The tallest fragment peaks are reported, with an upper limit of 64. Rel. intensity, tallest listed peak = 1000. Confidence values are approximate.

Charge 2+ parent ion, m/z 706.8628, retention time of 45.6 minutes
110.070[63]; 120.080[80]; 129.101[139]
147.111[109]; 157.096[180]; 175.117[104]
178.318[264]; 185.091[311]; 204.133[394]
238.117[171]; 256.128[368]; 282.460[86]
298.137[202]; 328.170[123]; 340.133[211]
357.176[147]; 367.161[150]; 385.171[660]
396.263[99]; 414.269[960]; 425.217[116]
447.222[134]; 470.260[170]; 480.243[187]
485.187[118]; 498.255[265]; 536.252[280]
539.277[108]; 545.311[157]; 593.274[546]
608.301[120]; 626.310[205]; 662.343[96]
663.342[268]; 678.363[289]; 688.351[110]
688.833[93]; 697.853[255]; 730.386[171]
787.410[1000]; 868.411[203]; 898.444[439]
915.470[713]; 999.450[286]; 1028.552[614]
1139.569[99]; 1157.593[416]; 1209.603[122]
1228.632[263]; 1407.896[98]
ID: SPAELQGGQMPIGK
Confidence in the match: secure, 99%
Modified residues: none | Elemental formula: C60H101N17O20S | Theoretical neutral mass: 1411.7129 Da | Explained intensity: 77% | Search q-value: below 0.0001 | Protein's organism: Rhodotorula toruloides | Neutral mass: 1411.711 Da | Order not fixed by the main ion series: G8-Q9, P11-I12
Matched peaks: 787.410: y_8; 414.269: y_4; 915.470: y_9; 385.171: b_4; 1028.552: y_10; 898.444: y_9-NH3; 1157.593: y_11; 204.133: y_2; 256.128: b_3; 185.091: b_2; 999.450: b_10; 663.342: y_13 2+; 498.255: b_5; 1228.632: y_12; 697.853: parent-H2O 2+; 626.310: b_6; 868.411: b_9; 298.137: int(PAE); 480.243: b_5-H2O; 157.096: a_2; 238.117: b_3-H2O; 730.386: y_7; 470.260: a_5; 545.311: y_5; 367.161: b_4-H2O; 357.176: a_4; 129.101: y_1-H2O; 1209.603: b_12; 608.301: b_6-H2O; 147.111: y_1; 539.277: int(PAELQ); 1139.569: y_11-H2O

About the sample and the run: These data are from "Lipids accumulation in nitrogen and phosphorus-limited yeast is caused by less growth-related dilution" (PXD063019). Species in the dataset: Yarrowia lipolytica and Rhodotorula toruloides. Sample conditions: strain: IFO0880; material: cells; method: label-free data-dependent acquisition, Orbitrap Fusion Lumos. Proteins were cut into peptides with trypsin. The method of fragmentation was HCD.